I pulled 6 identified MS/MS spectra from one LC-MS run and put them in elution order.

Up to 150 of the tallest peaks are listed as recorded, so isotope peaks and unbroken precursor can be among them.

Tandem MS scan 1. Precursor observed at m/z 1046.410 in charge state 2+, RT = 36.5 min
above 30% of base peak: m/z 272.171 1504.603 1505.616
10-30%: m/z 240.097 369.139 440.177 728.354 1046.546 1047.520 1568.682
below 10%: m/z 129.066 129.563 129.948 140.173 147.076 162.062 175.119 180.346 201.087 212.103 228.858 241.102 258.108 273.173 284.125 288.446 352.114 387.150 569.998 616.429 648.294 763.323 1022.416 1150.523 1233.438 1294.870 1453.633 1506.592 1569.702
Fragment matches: 175.119 y_1 +R, 272.171 y_2 +P, 648.294 y_6, 763.323 y_7 +D, 1504.603 y_13, 258.108 b_2 +EQ, 387.150 b_3 +E, 240.097 b_2-H2O, 369.139 b_3-H2O, 440.177 b_4-H2O, 201.087 internal EA, 241.102 b_2-H2O isotope, 273.173 y_2 isotope, 1505.616 y_13 isotope
Candidate: EQEAEPEEQEEDSSSDPR with an M+1 precursor
Chance of being right: 90%
Mods: none; Chemical formula: C81H123N23O42; Explained intensity: 63%; Bond coverage: 7 of 17; Protein match: Microfibrillar-associated protein 1 (MFAP1, P55081); Protein positions: 68-85

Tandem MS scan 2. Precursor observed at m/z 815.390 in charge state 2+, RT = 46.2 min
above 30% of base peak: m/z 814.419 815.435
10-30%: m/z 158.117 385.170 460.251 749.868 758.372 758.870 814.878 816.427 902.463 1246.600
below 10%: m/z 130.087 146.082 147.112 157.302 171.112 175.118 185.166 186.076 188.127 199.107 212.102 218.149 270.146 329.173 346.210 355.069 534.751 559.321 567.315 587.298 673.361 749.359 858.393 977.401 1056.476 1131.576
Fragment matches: 147.112 y_1 +K, 218.149 y_2 +A, 346.210 y_3 +Q, 460.251 y_4 +N, 559.321 y_5 +V, 673.361 y_6 +N, 902.463 y_8 +TQ, 1131.576 y_10 +TQ, 1246.600 y_11 +D, 758.372 y_14^2+ +PTA, 212.102 b_2 +(carb)-AP, 130.087 y_1-NH3, 171.112 internal PT-CO, 199.107 internal PT, 270.146 internal PTA, 385.170 internal PTAD, 758.870 y_14^2+ isotope
Candidate: (carb)-APTADTQTQNVNQAK
Chance of being right: 99%
Mods: carbamylation on the N-terminus; Chemical formula: C65H108N22O27; Explained intensity: 39%; Bond coverage: 11 of 14; Protein match: Melanoma-associated antigen D1 (MAGED1, Q9Y5V3); Protein positions: 190-204

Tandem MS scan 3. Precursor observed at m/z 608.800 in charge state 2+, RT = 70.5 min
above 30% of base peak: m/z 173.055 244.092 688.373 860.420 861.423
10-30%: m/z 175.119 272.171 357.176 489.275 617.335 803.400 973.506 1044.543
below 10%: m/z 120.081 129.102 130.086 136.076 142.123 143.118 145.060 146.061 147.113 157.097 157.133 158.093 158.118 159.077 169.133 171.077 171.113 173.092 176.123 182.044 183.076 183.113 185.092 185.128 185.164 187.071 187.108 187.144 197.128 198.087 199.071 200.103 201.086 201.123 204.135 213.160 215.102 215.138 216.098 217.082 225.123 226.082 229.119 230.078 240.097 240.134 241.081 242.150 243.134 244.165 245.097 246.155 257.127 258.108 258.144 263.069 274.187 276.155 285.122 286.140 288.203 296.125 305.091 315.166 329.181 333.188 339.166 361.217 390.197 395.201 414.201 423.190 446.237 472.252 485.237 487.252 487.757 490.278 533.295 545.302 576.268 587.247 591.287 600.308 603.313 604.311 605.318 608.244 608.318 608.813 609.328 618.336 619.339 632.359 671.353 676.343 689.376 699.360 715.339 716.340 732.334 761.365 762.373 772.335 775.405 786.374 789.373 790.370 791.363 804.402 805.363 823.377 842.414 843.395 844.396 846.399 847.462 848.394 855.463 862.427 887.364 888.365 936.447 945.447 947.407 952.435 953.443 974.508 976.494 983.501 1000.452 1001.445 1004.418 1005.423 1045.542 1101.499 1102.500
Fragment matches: 175.119 y_1 +R, 274.187 y_2 +V, 361.217 y_3 +S, 489.275 y_4 +Q, 617.335 y_5 +Q, 688.373 y_6 +A, 803.400 y_7 +D, 860.420 y_8 +G, 973.506 y_9 +L, 487.252 y_9^2+, 1044.543 y_10 +A, 173.055 b_1 +(carb)-E, 244.092 b_2 +A, 357.176 b_3 +L, 414.201 b_4 +G, 158.093 y_1-NH3, 472.252 y_4-NH3, 600.308 y_5-NH3, 786.374 y_7-NH3, 842.414 y_8-H2O, 843.395 y_8-NH3, 226.082 b_2-H2O, 339.166 b_3-H2O, 145.060 a_1, 216.098 a_2, 329.181 a_3, 143.118 internal LG-CO, 157.133 internal AL-CO, 159.077 internal DA-CO, 171.113 internal LG, 185.128 internal AL, 187.071 internal DA, 187.108 internal SV, 200.103 internal AQ, 242.150 internal ALG, 286.140 internal LGD, 315.166 internal QSV, 176.123 y_1 isotope, 245.097 b_2 isotope, 487.757 y_9^2+ isotope, 490.278 y_4 isotope, 618.336 y_5 isotope, 619.339 y_5 2nd isotope, 689.376 y_6 isotope, 804.402 y_7 isotope, 844.396 y_8-NH3 isotope, 861.423 y_8 isotope, 862.427 y_8 2nd isotope, 974.508 y_9 isotope, 1045.542 y_10 isotope
Candidate: (carb)-EALGDAQQSVR
Chance of being right: 99%
Mods: carbamylation on the N-terminus; Chemical formula: C48H81N17O20; Explained intensity: 65%; Bond coverage: 10 of 10; Protein match: DnaJ homolog subfamily C member 7 (DNAJC7, Q99615); Protein positions: 80-90

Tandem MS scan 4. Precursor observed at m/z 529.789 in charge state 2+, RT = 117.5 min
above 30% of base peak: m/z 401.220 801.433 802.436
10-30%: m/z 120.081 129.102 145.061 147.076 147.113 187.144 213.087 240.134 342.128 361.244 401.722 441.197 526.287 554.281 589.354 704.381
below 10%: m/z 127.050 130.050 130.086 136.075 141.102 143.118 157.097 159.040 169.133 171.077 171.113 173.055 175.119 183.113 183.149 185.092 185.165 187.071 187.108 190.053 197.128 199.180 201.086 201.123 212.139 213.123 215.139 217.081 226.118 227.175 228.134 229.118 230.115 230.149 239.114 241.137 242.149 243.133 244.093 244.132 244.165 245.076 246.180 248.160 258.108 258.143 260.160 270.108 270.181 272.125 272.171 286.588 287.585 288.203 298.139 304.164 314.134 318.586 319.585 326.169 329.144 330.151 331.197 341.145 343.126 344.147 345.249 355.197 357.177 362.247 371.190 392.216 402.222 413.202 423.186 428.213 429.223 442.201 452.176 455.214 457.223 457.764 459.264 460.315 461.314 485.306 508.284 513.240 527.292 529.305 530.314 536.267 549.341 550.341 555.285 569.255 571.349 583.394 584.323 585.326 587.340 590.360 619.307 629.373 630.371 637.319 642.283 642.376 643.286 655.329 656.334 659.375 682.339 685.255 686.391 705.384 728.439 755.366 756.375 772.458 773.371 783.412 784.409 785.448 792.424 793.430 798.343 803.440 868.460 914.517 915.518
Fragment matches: 147.113 y_1 +K, 248.160 y_2 +T, 361.244 y_3 +L, 460.315 y_4 +V, 589.354 y_5 +E, 704.381 y_6 +D, 801.433 y_7 +P, 401.220 y_7^2+, 914.517 y_8 +L, 457.764 y_8^2+, 145.061 b_1 +(carb)-T, 258.143 b_2 +L, 355.197 b_3 +P, 129.102 y_1-H2O, 130.086 y_1-NH3, 571.349 y_5-H2O, 392.216 y_7-H2O^2+, 240.134 b_2-H2O, 230.149 a_2, 185.092 internal PD-CO, 187.144 internal LT-CO, 197.128 internal LT-H2O, 201.123 internal EV-CO, 213.087 internal PD, 215.139 internal LT, 217.081 internal DE-CO, 229.118 internal EV, 245.076 internal DE, 326.169 internal LPD, 342.128 internal PDE, 344.147 internal DEV, 441.197 internal PDEV, 455.214 internal LPDE, 554.281 internal PDEVL, 655.329 internal PDEVLT, 241.137 b_2-H2O isotope, 362.247 y_3 isotope, 401.722 y_7^2+ isotope, 402.222 y_7^2+ 2nd isotope, 442.201 internal PDEV isotope, 461.314 y_4 isotope, 555.285 internal PDEVL isotope, 590.360 y_5 isotope, 656.334 internal PDEVLT isotope, 705.384 y_6 isotope, 802.436 y_7 isotope, 803.440 y_7 2nd isotope, 915.518 y_8 isotope
Candidate: (carb)-TLPDEVLTK
Chance of being right: 99%
Mods: carbamylation on the N-terminus; Chemical formula: C46H79N11O17; Explained intensity: 63%; Bond coverage: 8 of 8; Protein match: Apoptosis inhibitor 5 (API5, Q9BZZ5); Protein positions: 161-169

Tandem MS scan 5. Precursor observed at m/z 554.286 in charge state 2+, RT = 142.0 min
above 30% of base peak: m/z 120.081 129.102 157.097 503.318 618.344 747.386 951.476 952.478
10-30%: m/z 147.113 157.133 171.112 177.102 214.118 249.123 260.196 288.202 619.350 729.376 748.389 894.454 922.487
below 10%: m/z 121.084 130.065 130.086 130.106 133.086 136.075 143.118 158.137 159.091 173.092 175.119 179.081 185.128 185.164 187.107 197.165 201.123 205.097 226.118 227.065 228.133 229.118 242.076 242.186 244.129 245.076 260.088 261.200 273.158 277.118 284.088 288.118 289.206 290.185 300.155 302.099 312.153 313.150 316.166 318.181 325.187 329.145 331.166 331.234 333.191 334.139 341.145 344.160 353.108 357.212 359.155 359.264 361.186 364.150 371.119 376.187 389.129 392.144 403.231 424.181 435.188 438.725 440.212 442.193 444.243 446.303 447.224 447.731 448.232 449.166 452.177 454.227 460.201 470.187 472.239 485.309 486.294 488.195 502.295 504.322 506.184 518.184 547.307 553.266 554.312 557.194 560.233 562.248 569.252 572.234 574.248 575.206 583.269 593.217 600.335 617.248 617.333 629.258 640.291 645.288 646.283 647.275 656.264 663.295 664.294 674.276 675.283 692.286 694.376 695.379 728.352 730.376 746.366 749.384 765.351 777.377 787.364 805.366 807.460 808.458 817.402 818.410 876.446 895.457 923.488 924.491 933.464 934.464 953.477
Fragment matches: 147.113 y_1 +K, 260.196 y_2 +L, 359.264 y_3 +V, 503.318 y_5 +GS, 618.344 y_6 +D, 747.386 y_7 +E, 894.454 y_8 +F, 447.731 y_8^2+, 951.476 y_9 +G, 157.097 b_1 +(carb)-L, 214.118 b_2 +G, 361.186 b_3 +F, 130.086 y_1-NH3, 242.186 y_2-H2O, 485.309 y_5-H2O, 486.294 y_5-NH3, 600.335 y_6-H2O, 729.376 y_7-H2O, 876.446 y_8-H2O, 438.725 y_8-H2O^2+, 933.464 y_9-H2O, 129.102 a_1, 333.191 a_3, 177.102 internal GF-CO, 187.107 internal SV, 205.097 internal GF, 226.118 internal GSV-H2O, 227.065 internal ED-H2O, 242.076 internal DGS-H2O, 244.129 internal GSV, 245.076 internal ED, 249.123 internal FE-CO, 260.088 internal DGS, 277.118 internal FE, 284.088 internal EDG-H2O, 302.099 internal EDG, 334.139 internal GFE, 357.212 internal GSVL, 359.155 internal DGSV, 389.129 internal EDGS, 392.144 internal FED, 449.166 internal GFED, 120.081 imm(F), 121.084 imm(F) isotope, 130.106 a_1 isotope, 261.200 y_2 isotope, 448.232 y_8^2+ isotope, 504.322 y_5 isotope, 619.350 y_6 isotope, 730.376 y_7-H2O isotope, 748.389 y_7 isotope, 895.457 y_8 isotope, 934.464 y_9-H2O isotope, 952.478 y_9 isotope, 953.477 y_9 2nd isotope
Candidate: (carb)-LGFEDGSVLK
Chance of being right: 99%
Mods: carbamylation on the N-terminus; Chemical formula: C49H78N12O17; Explained intensity: 70%; Bond coverage: 8 of 9; Protein match: Ubiquitin carboxyl-terminal hydrolase isozyme L1 (UCHL1, P09936); Protein positions: 106-115

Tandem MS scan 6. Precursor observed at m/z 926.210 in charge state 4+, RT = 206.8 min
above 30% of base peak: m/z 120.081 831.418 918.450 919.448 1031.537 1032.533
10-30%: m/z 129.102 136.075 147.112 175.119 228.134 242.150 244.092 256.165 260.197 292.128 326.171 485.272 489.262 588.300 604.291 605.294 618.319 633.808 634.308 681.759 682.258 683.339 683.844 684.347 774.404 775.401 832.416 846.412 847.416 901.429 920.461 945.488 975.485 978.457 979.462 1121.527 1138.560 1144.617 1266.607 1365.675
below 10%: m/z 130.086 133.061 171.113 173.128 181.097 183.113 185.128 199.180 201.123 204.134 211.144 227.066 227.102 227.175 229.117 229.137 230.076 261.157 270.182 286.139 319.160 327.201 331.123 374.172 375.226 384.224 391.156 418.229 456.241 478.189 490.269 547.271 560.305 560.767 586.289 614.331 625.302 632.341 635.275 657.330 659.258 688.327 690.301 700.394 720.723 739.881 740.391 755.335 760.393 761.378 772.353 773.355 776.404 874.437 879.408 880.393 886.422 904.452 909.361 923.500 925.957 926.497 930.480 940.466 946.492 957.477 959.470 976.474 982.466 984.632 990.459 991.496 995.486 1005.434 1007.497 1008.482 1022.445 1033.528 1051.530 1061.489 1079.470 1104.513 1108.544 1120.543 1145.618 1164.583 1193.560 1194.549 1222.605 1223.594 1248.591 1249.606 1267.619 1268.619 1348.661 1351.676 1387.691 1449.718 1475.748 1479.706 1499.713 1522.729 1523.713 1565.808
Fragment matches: 147.112 y_1 +K, 260.197 y_2 +I, 375.226 y_3 +D, 489.262 y_4 +N, 604.291 y_5 +D, 774.404 y_7 +GI, 831.418 y_8 +G, 918.450 y_9 +S, 1031.537 y_10 +I, 1144.617 y_11 +I, 1387.691 y_13 +DQ, 976.474 y_18^2+, 256.165 b_3 +AAI, 384.224 b_4 +Q, 485.272 b_5 +T, 632.341 b_6 +F, 760.393 b_7 +Q, 874.437 b_8 +N, 975.485 b_9 +T, 1138.560 b_10 +Y, 1266.607 b_11 +Q, 1365.675 b_12 +V, 129.102 y_1-H2O, 130.086 y_1-NH3, 586.289 y_5-H2O, 901.429 y_9-NH3, 614.331 b_6-H2O, 957.477 b_9-H2O, 1120.543 b_10-H2O, 1121.527 b_10-NH3, 1248.591 b_11-H2O, 1348.661 b_12-NH3, 925.957 precursor^4+, 171.113 internal AV, 173.128 internal VT-CO, 183.113 internal VT-H2O, 185.128 internal AI, 199.180 internal II-CO, 201.123 internal VT, 227.175 internal II, 228.134 internal QV, 229.117 internal ID, 230.076 internal ND, 242.150 internal IQ, 244.092 internal DQ, 286.139 internal GID, 292.128 internal YQ, 331.123 internal NDT, 478.189 internal TFND, 120.081 imm(F), 136.075 imm(Y), 229.137 internal QV isotope, 490.269 y_4 isotope, 605.294 y_5 isotope, 775.401 y_7 isotope, 776.404 y_7 2nd isotope, 832.416 y_8 isotope, 919.448 y_9 isotope, 1032.533 y_10 isotope, 1033.528 y_10 2nd isotope, 1145.618 y_11 isotope, 1267.619 b_11 isotope, 1268.619 b_11 2nd isotope
Candidate: AAIQTFQNTYQVLAVTFNDTSDQIISGGIDNDIK with an M+1 precursor
Chance of being right: 85%
Mods: none; Chemical formula: C162H254N42O57; Explained intensity: 60%; Bond coverage: 22 of 33; Protein match: U5 small nuclear ribonucleoprotein 40 kDa protein (SNRNP40, Q96DI7); Protein positions: 185-218

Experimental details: The sample comes from Homo sapiens. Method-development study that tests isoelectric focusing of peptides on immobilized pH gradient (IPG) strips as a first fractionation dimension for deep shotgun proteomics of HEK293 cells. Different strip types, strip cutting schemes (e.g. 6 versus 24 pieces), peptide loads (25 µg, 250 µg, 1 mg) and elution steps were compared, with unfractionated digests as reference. Recorded for this sample: run type: fraction series; strain: HEK293; material: cells; dose: 250 µg peptide; fraction: 01. The digestion used trypsin. For these spectra the fragmentation method was HCD.